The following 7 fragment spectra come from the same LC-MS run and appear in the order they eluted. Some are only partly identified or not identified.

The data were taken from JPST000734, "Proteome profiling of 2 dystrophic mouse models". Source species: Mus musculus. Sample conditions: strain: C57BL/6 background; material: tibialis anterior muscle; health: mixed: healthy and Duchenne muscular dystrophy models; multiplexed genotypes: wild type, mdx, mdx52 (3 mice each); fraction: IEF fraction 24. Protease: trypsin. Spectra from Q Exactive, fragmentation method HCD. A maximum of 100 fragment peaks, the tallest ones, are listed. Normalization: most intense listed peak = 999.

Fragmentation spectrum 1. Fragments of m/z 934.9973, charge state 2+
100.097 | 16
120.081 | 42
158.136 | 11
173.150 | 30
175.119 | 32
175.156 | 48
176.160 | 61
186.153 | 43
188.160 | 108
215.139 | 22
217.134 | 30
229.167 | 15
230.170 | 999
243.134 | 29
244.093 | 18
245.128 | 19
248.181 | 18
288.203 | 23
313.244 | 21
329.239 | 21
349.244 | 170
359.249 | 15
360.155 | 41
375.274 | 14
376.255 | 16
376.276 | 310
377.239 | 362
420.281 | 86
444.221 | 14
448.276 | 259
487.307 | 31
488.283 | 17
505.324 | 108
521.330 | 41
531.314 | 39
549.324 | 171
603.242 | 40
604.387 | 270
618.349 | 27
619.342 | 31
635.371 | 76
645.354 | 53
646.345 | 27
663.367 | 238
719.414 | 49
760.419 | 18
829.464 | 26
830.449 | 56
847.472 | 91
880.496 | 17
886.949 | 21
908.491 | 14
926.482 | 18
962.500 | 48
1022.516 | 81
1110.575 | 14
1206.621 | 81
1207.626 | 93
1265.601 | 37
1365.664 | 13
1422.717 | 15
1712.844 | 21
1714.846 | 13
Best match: (+229.16)-FATNPFDQDVEK(+229.16), probability 99%
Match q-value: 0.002
Order not shown by the fragments: none
Peak assignments: intact tag 230.170 | b1 377.239 | y1 376.276 | y3 604.387 | b2 448.276 | b4 663.367 | b3 549.324 | a1 349.244 | y2 505.324 | y8 M+1 1207.626 | y5 847.472 | a2 420.281 | b7 1022.516 | y8 1206.621 | a4 635.371 | y5-NH3 830.449 | b4-H2O 645.354 | y4 719.414 | y6 962.500 | imm(F) 120.081 | a3 521.330 | int PFD 360.155 | int PFDQD 603.242 | b3-H2O 531.314 | b9 1265.601 | y2-H2O 487.307 | int PF-CO 217.134 | b4-NH3 646.345 | y5-H2O 829.464 | int PF 245.128 | p-NH3++ 926.482 | b5 760.419 | int DQ 244.093 | y1-NH3 359.249

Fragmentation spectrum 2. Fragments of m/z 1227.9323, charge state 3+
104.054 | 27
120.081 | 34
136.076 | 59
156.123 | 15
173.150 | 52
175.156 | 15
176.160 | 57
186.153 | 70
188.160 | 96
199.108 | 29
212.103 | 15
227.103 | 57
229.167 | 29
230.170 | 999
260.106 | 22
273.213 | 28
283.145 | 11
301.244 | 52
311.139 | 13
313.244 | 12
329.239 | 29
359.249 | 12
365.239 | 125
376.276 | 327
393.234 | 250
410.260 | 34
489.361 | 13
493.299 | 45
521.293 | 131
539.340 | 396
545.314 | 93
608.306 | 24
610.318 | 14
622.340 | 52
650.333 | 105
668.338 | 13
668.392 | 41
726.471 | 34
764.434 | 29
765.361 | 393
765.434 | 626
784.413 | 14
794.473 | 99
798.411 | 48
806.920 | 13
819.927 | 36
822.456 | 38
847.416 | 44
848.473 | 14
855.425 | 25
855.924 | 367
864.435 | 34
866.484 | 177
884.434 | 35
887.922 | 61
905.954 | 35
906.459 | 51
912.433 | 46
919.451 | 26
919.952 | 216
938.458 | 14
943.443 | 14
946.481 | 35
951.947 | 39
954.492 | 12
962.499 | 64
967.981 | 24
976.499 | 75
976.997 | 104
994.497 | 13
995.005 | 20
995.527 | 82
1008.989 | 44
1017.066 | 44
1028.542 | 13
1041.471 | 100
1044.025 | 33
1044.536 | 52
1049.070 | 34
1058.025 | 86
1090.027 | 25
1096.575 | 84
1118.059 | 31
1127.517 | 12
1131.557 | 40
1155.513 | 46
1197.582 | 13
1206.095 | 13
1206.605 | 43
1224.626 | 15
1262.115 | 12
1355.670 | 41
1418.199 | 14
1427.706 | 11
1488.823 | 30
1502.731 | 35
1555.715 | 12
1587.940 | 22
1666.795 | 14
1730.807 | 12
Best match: (+229.16)-YQEDFENM(+15.99)K(+229.16)DQIYFMQTETPEYK(+229.16) isolated at M+1, probability 99%
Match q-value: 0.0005
Order not shown by the fragments: M8-D10, I12-Y13, P20-E21
Peak assignments: intact tag 230.170 | y4 765.434 | y2 539.340 | b4 765.361 | y1 376.276 | b1 393.234 | y5 866.484 | b2 521.293 | a1 365.239 | b3 650.333 | b6 1041.471 | y7 1096.575 | y6 995.527 | b10++ 887.922 | imm(Y) 136.076 | int PE 227.103 | a3 622.340 | b5 912.433 | b7 1155.513 | a2 493.299 | y9 1355.670 | b11++ 951.947 | y10 1502.731 | a5 884.434 | imm(F) 120.081 | int TP 199.108 | imm(M) 104.054 | b13++ 1090.027 | int MQ 260.106 | y8 1224.626 | y5-H2O 848.473 | b11-NH3++ 943.443 | int YF 311.139 | a7 1127.517 | y1-NH3 359.249 | int YF-CO 283.145

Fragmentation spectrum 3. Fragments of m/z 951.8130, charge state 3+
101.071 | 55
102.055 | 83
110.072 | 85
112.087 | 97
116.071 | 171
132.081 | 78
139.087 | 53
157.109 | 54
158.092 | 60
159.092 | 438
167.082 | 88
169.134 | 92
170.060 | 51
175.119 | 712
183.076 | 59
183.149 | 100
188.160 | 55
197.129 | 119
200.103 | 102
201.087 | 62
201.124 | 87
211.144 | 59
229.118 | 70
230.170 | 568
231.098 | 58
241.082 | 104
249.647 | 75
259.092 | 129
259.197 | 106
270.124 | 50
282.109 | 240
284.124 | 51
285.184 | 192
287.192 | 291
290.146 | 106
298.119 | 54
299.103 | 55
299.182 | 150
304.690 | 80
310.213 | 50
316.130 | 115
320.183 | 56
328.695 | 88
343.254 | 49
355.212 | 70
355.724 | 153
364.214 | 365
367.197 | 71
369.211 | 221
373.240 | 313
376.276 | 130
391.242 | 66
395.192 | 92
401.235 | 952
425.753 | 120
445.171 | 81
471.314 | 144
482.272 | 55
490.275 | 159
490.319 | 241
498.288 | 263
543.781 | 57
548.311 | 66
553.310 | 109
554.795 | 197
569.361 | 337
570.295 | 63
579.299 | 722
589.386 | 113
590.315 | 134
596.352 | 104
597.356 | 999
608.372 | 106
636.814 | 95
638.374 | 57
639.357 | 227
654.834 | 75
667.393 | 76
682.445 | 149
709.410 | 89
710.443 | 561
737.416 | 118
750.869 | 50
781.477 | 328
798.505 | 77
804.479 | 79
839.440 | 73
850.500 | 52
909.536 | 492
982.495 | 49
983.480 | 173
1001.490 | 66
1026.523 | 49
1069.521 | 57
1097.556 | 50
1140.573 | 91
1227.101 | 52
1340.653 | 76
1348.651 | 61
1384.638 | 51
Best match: (+229.16)-GNPVIAQWEEVEDASE(+14.02)EAPLRDR, probability 75%; alternatively (+229.16)-GNPVIAQWEEVEDASEE(+14.02)APLRDR, probability 15%
Too few site-determining ions to place the modification firmly.
Peak assignments (best match): b4 597.356 | b2 401.235 | y10++ 579.299 | y1 175.119 | intact tag 230.170 | b5 710.443 | b7 909.536 | imm(W) 159.092 | y6++ 364.214 | a4 569.361 | b6 781.477 | a2 373.240 | b1 287.192 | b3 498.288 | y5-NH3 639.357 | a5 682.445 | int EE 259.092 | int PV 197.129 | int WE 316.130 | y2 290.146 | a1 259.197 | int EE-H2O 241.082 | int AQ 200.103 | int PL-CO 183.149 | imm(R-NH3) 112.087 | y11++ 636.814 | int PV-CO 169.134 | y10-NH3 1140.573 | y6-H2O 709.410 | y5++ 328.695 | int EV-CO 201.124 | imm(E) 102.055 | int WEE 445.171 | y7-NH3 839.440 | y6-H2O++ 355.212 | int EV 229.118 | y10-H2O++ 570.295 | int EA 201.087 | y1-NH3 158.092 | int EA-H2O 183.076 | int PL 211.144 | int SE(+14.02) 231.098 | y9++ 543.781 | y5-H2O 638.374 | y9-NH3 1069.521 | y5-NH3++ 320.183 | int PLRD 482.272 | imm(Q) 101.071 | int WE-H2O 298.119 | y1-H2O 157.109 | y21++ 1227.101 | y12-NH3 1384.638 | int PVI 310.213 | y13++ 750.869 | y8-NH3 982.495

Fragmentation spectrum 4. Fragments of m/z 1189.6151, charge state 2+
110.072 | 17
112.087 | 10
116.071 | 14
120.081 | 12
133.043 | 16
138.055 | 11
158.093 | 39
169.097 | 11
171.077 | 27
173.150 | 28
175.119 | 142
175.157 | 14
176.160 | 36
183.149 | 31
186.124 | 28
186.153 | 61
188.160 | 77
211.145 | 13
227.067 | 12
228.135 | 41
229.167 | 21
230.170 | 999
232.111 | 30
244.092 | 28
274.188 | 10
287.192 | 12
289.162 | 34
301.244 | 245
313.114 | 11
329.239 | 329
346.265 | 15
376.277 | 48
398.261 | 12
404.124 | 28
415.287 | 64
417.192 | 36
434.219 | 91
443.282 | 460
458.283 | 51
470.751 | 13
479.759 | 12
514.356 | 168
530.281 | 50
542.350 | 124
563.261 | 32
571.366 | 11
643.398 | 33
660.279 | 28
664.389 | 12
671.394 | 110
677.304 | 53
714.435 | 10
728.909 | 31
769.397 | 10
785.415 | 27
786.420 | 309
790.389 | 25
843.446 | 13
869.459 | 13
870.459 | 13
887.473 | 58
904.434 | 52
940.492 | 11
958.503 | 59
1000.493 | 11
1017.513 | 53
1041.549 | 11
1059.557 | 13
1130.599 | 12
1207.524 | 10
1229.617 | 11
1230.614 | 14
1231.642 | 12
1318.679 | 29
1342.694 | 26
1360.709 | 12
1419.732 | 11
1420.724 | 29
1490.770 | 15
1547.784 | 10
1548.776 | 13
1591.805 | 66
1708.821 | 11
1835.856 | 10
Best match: (+229.16)-VNVEN(+0.98)TATSTILNINEC(+57.02)VR isolated at M+1, probability 90%
Order not shown by the fragments: none
Peak assignments: intact tag 230.170 | b2 443.282 | b1 329.239 | b5 786.420 | a1 301.244 | a3 514.356 | y1 175.119 | b3 542.350 | b4 671.394 | y3 434.219 | y14 1591.805 | a2 415.287 | b7 958.503 | b6 887.473 | y8 1017.513 | y5 677.304 | y7 904.434 | int LN 228.135 | y1-NH3 158.093 | y3-NH3 417.192 | a4 643.398 | y4 563.261 | y11 1318.679 | y12 M+1 1420.724 | y5-NH3 660.279 | int NEC(+57.02) 404.124 | int NE 244.092 | b11-H2O 1342.694 | y6 790.389 | imm(C(cam)) 133.043 | y13 1490.770 | b10-NH3 1230.614 | b8 1059.557 | b6-H2O M+1 870.459 | b6-H2O 869.459 | y9 1130.599 | y10 1231.642 | b11 1360.709 | b10-H2O 1229.617 | y12 1419.732 | b8-H2O 1041.549 | y8-NH3 1000.493 | b7-H2O 940.492 | y2 274.188 | b5-NH3 769.397 | imm(R-NH3) 112.087

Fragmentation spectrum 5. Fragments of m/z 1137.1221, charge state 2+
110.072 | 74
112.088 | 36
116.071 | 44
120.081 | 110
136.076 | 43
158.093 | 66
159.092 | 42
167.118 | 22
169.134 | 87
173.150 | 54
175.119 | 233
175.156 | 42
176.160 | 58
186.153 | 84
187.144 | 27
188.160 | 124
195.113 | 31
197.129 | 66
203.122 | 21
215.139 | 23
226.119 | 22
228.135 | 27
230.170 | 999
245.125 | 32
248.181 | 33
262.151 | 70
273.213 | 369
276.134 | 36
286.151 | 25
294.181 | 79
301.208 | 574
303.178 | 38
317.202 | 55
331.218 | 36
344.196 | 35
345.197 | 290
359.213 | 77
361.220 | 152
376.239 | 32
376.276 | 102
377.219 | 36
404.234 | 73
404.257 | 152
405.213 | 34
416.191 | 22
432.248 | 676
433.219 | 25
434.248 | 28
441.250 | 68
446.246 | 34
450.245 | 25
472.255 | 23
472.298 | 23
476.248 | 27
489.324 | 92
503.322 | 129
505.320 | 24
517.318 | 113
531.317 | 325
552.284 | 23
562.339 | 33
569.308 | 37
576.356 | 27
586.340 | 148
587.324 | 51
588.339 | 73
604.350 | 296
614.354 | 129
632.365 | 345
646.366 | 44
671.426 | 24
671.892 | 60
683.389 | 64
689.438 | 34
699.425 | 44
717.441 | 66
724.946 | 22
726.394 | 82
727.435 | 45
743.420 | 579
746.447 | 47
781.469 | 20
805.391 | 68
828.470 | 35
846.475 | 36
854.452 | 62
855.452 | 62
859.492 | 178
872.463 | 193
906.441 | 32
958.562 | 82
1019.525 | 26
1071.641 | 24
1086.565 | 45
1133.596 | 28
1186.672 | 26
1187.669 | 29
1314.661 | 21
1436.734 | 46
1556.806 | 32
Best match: (+229.16)-AMVTINVLDVDEPPVFQR isolated at M+1, probability 99%
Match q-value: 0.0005
Order not shown by the fragments: I5-N6, V10-D11, P14-V15
Peak assignments: intact tag 230.170 | b2 432.248 | y6 743.420 | b1 301.208 | a1 273.213 | b4 632.365 | b3 531.317 | y1 175.119 | y7 872.463 | b6 859.492 | a2 404.257 | b4-H2O 614.354 | a3 503.322 | imm(F) 120.081 | int PV-CO 169.134 | y6-NH3 726.394 | b7 958.562 | int PPV 294.181 | int PPVF 441.250 | y1-NH3 158.093 | int PV 197.129 | y7-H2O M+1 855.452 | y7-H2O 854.452 | b5-H2O 727.435 | y9 1086.565 | y5 646.366 | y2 303.178 | int PPVFQ 569.308 | imm(R-NH3) 112.088 | int FQ 276.134 | int PVF 344.196 | int PP 195.113 | b9 M+1 1187.669 | int IN 228.135 | int TI-CO 187.144 | b9 1186.672 | y3 450.245 | y3-NH3 433.219 | y2-NH3 286.151 | b8 1071.641 | int PVFQ 472.255 | int TI 215.139 | int PP-CO 167.118 | y11 1314.661

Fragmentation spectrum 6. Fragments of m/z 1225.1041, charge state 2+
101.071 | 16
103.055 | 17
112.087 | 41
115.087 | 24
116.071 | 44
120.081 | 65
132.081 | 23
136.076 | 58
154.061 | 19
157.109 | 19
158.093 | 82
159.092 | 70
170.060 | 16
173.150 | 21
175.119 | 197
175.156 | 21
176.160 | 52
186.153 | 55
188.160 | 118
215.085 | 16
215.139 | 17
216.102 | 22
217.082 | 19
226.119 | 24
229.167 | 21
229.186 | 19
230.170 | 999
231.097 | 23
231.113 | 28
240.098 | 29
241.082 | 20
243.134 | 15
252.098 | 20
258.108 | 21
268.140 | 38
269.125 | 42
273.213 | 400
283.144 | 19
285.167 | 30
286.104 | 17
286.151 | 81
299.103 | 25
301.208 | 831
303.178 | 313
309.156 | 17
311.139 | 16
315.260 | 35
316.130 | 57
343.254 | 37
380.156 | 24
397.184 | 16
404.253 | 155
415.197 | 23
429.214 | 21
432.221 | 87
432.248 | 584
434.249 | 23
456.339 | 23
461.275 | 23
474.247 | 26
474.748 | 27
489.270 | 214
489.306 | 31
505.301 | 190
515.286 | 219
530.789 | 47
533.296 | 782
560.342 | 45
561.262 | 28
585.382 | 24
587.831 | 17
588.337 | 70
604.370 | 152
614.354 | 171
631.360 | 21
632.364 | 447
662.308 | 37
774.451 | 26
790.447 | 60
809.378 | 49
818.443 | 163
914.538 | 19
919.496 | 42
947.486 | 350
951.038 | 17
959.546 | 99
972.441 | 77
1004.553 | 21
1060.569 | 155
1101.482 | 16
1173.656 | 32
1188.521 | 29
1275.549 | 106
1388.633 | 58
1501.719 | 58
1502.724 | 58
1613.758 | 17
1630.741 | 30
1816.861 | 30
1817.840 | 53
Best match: (+229.16)-AMTVWELISSEYFTEEQR isolated at M+1, probability 99%
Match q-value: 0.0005
Order not shown by the fragments: none
Peak assignments: intact tag 230.170 | b1 301.208 | b3 533.296 | b2 432.248 | b4 632.364 | a1 273.213 | b6 947.486 | y2 303.178 | b3-H2O 515.286 | y1 175.119 | a3 505.301 | b4-H2O 614.354 | b5 818.443 | a2 404.253 | b7 1060.569 | a4 604.370 | y10 1275.549 | y3 432.221 | y1-NH3 158.093 | y2-NH3 286.151 | y7 972.441 | imm(W) 159.092 | imm(F) 120.081 | a5 790.447 | y12 M+1 1502.724 | imm(Y) 136.076 | y11 1388.633 | y12 1501.719 | int WE 316.130 | y6 809.378 | a6 919.496 | imm(R-NH3) 112.087 | y5 662.308 | b8 1173.656 | y2-H2O 285.167 | y9 1188.521 | int EQ-H2O 240.098 | y4 561.262 | y3-NH3 415.197 | int TE 231.097 | int WEL 429.214 | int EQ 258.108 | y1-H2O 157.109 | int SE 217.082 | int YF-CO 283.144 | int EL-CO 215.139 | int YF 311.139 | y8 1101.482 | imm(Q) 101.071 | int EL 243.134

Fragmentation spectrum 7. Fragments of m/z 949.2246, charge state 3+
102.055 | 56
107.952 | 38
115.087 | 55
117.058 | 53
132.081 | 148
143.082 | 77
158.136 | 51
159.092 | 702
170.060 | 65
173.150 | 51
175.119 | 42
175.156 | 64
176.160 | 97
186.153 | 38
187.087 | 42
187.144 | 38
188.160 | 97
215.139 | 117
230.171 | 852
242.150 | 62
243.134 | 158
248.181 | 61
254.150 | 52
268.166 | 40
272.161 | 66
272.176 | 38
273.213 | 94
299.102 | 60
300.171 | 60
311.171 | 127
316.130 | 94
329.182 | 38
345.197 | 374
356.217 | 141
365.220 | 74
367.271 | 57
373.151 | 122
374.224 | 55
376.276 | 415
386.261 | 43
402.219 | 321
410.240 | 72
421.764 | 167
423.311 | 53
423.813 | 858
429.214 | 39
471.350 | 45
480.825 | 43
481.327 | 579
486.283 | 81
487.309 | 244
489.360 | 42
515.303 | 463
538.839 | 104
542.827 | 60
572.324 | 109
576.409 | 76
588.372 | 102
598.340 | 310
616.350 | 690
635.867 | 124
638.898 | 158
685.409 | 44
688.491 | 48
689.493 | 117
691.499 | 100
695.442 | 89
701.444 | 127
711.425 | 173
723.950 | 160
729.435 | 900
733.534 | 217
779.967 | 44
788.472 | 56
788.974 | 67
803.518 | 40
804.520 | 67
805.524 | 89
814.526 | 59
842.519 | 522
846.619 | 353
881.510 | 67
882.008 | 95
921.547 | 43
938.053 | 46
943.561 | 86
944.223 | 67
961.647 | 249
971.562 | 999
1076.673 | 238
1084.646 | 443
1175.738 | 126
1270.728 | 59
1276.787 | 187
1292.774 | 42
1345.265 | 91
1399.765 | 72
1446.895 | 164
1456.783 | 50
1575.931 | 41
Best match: (+229.16)-N(+0.98)GLTLIELWEGLTVDDIK(+229.16)K(+229.16), probability 99%
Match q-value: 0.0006
Order not shown by the fragments: none
Peak assignments: b7 971.562 | b5 729.435 | y3++ 423.813 | intact tag 230.171 | imm(W) 159.092 | b4 616.350 | y4++ 481.327 | b6 842.519 | b3 515.303 | b8 1084.646 | y1 376.276 | b1 345.197 | y3 846.619 | b2 402.219 | b4-H2O 598.340 | y4 961.647 | a3 487.309 | y5 1076.673 | y2 733.534 | y7 1276.787 | b5-H2O 711.425 | y9 1446.895 | y9++ 723.950 | y7++ 638.898 | int IE 243.134 | int LIE 356.217 | a5 701.444 | y6 1175.738 | int WEG 373.151 | int LT 215.139 | y5++ 538.839 | y6++ 588.372 | y11++ M+1 882.008 | int WE 316.130 | y8++ 695.442 | a7 943.561 | b10 1399.765 | y11++ 881.510 | y10++ M+1 788.974 | int GLT 272.161 | int LW 300.171 | b9 1270.728 | a6 814.526 | y2++ 367.271 | y10++ 788.472 | imm(E) 102.055 | a2 374.224 | int GLT-H2O 254.150 | b11 1456.783 | y12++ 938.053 | int IK(+229.16) 471.350 | y10 1575.931 | int ELW 429.214 | int LW-CO 272.176 | int LT-CO 187.144